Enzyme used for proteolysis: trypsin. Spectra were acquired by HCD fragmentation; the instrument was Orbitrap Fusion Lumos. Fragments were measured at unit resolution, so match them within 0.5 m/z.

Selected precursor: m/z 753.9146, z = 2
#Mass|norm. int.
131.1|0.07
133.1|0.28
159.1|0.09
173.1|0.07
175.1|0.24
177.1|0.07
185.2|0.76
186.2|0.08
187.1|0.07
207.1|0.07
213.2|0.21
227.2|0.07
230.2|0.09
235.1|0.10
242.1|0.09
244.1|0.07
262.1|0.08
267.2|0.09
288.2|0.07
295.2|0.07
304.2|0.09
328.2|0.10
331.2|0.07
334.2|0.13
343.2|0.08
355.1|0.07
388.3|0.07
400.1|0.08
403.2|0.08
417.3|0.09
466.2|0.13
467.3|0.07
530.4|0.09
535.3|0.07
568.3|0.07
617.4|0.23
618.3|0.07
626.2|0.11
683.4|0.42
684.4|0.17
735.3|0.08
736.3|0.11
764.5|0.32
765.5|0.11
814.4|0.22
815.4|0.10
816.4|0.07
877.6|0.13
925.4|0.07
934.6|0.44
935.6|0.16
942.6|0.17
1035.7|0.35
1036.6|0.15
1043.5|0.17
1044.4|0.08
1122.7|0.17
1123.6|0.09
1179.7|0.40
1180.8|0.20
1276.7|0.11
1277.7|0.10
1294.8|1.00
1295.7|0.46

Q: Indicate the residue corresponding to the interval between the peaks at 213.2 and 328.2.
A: A difference of 115.0 is observed; it matches aspartate (D), residue mass 115.0.

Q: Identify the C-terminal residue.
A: Arginine, i.e. R.

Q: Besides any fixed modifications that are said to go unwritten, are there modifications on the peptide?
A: The answer is no.

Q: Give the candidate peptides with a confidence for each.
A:
* LVDGSTGLFSLLER (confidence 99%)

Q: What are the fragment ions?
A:
175.1 y1
185.2 a2
213.2 b2
304.2 y2
328.2 b3
417.3 y3
530.4 y4
617.4 y5
618.3 y5 M+1
764.5 y6
765.5 y6 M+1
877.6 y7
934.6 y8
935.6 y8 M+1
1035.7 y9
1036.6 y9 M+1
1122.7 y10
1123.6 y10 M+1
1179.7 y11
1180.8 y11 M+1
1276.7 y12-H2O
1294.8 y12
1295.7 y12 M+1

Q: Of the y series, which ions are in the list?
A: y1, y2, y3, y4, y5, y6, y7, y8, y9, y10, y11 and y12.

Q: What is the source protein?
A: Uncharacterized protein (Tb04.1H19.1210, Q584C7), residues 199 to 212.

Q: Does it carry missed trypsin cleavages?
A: There are none.

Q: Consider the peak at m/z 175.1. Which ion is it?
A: Peak at m/z 175.1, assigned y1: the last residue (R), charge 1+.